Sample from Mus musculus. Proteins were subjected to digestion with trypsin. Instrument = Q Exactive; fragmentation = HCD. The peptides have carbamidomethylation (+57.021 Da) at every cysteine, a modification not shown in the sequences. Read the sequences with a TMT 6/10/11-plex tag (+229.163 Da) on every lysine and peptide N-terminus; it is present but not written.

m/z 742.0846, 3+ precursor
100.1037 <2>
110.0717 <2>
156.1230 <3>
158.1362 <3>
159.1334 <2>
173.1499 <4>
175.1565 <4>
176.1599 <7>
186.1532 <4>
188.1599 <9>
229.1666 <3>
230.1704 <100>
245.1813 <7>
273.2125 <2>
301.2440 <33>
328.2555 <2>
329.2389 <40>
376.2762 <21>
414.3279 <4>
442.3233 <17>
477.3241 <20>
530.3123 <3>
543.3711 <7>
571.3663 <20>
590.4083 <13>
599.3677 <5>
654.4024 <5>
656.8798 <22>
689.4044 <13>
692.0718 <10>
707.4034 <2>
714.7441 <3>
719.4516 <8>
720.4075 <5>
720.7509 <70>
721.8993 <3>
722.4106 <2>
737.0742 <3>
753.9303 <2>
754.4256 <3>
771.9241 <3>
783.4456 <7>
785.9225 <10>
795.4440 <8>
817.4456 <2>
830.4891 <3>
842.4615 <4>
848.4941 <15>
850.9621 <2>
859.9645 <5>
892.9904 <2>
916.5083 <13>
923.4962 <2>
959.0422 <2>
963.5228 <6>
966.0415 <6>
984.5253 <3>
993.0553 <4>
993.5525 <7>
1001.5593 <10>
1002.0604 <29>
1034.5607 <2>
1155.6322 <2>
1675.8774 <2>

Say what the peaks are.
y(1) +K = 376.2762, y(2) +T = 477.3241, y(3) +I = 590.4083, y(4) +E = 719.4516, y(5) +E = 848.4941, y(6) +D = 963.5228, y(8)++ +GK = 689.4044, y(9)++ +E = 753.9303, b(1) +V = 329.2389, b(2) +L = 442.3233, b(3) +E = 571.3663, y(5)-H2O = 830.4891, b(4)-CH4SO = 654.4024, b(5)-CH4SO = 783.4456, a(1) = 301.2440, a(2) = 414.3279, a(3) = 543.3711, p-CH4SO+++ = 720.7509, int GKD = 530.3123, whole tag = 230.1704, y(9)++ isotope = 754.4256

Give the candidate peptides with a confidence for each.
VLEM(+15.99)EGKDEEITK
Probability correct: 0.99

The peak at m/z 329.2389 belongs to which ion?
Ion b(1) is the peak at m/z 329.2389: the first residue (V), charge 1+.

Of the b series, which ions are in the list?
b1, b2 and b3.